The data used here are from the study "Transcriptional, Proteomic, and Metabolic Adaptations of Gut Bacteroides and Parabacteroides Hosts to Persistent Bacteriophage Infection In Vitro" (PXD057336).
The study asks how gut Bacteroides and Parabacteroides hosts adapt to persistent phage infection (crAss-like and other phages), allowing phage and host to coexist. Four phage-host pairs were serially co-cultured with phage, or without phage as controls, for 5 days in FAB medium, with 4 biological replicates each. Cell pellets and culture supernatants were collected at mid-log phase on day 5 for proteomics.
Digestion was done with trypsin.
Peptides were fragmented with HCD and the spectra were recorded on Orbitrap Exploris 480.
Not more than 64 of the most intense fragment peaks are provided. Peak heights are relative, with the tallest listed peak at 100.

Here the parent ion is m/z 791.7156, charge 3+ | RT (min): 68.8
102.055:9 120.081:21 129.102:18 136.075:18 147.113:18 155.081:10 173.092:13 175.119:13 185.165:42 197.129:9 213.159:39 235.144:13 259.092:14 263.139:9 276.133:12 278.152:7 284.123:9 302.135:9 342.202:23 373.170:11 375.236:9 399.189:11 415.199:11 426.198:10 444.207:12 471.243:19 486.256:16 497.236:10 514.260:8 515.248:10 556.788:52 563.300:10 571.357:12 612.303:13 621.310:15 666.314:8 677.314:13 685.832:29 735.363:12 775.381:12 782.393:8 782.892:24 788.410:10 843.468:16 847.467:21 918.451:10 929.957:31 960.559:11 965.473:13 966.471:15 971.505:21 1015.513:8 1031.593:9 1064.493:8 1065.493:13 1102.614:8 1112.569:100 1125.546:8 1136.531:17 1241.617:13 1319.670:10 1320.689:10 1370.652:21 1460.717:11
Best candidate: ATEAAAPAETPVAEAPVVEEAKAE with a sodium ion in place of a proton (+21.982 Da); the site is not settled, 40%
Peak identities:
775.381	y7
971.505	y9
486.256	y9^2
1460.717	y14
929.957	y18^2
965.473	y19^2
173.092	b2
302.135	b3
373.170	b4
444.207	b5
515.248	b6
612.303	b7
155.081	b2-18
284.123	b3-18
426.198	b5-18
497.236	b6-18
399.189	PAET internal
102.055	imm(E)